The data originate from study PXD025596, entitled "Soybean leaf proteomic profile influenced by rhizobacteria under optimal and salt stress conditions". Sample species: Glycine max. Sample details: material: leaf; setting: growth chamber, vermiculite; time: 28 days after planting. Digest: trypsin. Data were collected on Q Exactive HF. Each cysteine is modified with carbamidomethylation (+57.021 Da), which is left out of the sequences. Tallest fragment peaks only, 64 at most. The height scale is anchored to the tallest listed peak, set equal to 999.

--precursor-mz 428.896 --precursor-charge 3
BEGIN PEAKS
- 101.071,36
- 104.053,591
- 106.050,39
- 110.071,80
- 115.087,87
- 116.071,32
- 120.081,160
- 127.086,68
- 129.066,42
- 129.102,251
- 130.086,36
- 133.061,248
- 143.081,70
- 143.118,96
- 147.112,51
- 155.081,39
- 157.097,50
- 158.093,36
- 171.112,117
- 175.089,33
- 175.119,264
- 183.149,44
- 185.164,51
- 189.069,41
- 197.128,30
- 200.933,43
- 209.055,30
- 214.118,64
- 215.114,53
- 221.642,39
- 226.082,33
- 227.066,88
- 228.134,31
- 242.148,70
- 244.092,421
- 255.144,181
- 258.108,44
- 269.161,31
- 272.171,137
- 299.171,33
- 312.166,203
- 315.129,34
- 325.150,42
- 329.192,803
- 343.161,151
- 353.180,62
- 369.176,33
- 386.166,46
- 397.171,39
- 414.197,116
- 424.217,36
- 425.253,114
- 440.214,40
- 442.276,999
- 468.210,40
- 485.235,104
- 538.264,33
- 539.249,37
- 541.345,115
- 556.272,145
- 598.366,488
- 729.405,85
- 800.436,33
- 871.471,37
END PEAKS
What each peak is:
m/z 101.071: immonium Q
m/z 104.053: immonium M
m/z 115.087: int(AA-CO)
m/z 127.086: int(GP-CO)
m/z 129.102: int(GV-CO)
m/z 143.081: int(AA)
m/z 143.118: int(VA-CO)
m/z 155.081: int(GP)
m/z 157.097: int(GV)
m/z 158.093: y1-NH3
m/z 171.112: int(VA)
m/z 175.119: y1
m/z 189.069: int(MG)
m/z 214.118: int(AAA)
m/z 221.642: y4(2+)
m/z 226.082: b2-H2O
m/z 227.066: b2-NH3
m/z 228.134: int(QV)
m/z 242.148: int(VAA)
m/z 244.092: b2
m/z 255.144: y2-NH3
m/z 272.171: y2
m/z 299.171: int(QVA)
m/z 312.166: y3-NH3
m/z 325.150: b3-H2O
m/z 329.192: y3
m/z 343.161: b3
m/z 397.171: b4-NH3
m/z 414.197: b4
m/z 425.253: y4-NH3
m/z 442.276: y4
m/z 468.210: b5-NH3
m/z 485.235: b5
m/z 538.264: b6-H2O
m/z 539.249: b6-NH3
m/z 541.345: y5
m/z 556.272: b6
m/z 598.366: y6
m/z 729.405: y7
m/z 800.436: y8
Possible sequences: {"DQVAAAMGVLGPR": "99%"}
Modified residues: none
Elemental formula: C54H93N17O17S
Bond coverage: 11 of 12
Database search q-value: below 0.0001